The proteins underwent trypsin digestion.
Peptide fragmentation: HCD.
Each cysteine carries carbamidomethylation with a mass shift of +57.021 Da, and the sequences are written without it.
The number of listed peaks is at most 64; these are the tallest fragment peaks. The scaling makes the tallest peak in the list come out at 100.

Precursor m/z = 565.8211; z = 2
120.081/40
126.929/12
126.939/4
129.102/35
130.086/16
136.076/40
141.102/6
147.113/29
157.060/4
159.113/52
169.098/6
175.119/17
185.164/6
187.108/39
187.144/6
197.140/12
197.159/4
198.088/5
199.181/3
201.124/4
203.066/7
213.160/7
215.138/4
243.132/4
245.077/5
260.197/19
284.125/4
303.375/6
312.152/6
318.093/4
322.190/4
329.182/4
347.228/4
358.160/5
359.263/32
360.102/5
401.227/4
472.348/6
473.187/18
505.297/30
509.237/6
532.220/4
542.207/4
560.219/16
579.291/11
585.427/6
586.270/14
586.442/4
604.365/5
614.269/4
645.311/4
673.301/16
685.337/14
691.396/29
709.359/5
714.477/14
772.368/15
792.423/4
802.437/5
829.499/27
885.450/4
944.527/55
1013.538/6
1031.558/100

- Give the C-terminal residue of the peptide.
  Lysine, i.e. K.

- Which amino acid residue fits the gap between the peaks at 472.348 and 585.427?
  The observed gap, 113.079, agrees with the residue mass of leucine or isoleucine (L/I), 113.084.

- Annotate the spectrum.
  - 147.113: y(1) +K
- 260.197: y(2) +I
- 359.263: y(3) +V
- 472.348: y(4) +I
- 585.427: y(5) +L
- 714.477: y(6) +E
- 829.499: y(7) +D
- 944.527: y(8) +D
- 1031.558: y(9) +S
- 187.108: b(2) +VS
- 772.368: b(7)
- 129.102: y(1)-18
- 130.086: y(1)-17
- 1013.538: y(9)-18
- 169.098: b(2)-18
- 284.125: b(3)-18
- 159.113: a(2)
- 185.164: internal IV-28
- 203.066: internal SD
- 213.160: internal IV
- 215.138: internal EL-28
- 243.132: internal EL
- 245.077: internal DE
- 318.093: internal SDD
- 358.160: internal DEL
- 360.102: internal DDE
- 473.187: internal DDEL

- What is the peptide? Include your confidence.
  VSDDELIVIK [0.99]

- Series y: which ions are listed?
  y1, y2, y3, y4, y5, y6, y7, y8 and y9.

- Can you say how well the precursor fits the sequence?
  m/z (calc) = 565.8188; error = +4.1 ppm.

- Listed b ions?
  b2 and b7.

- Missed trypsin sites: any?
  It has none.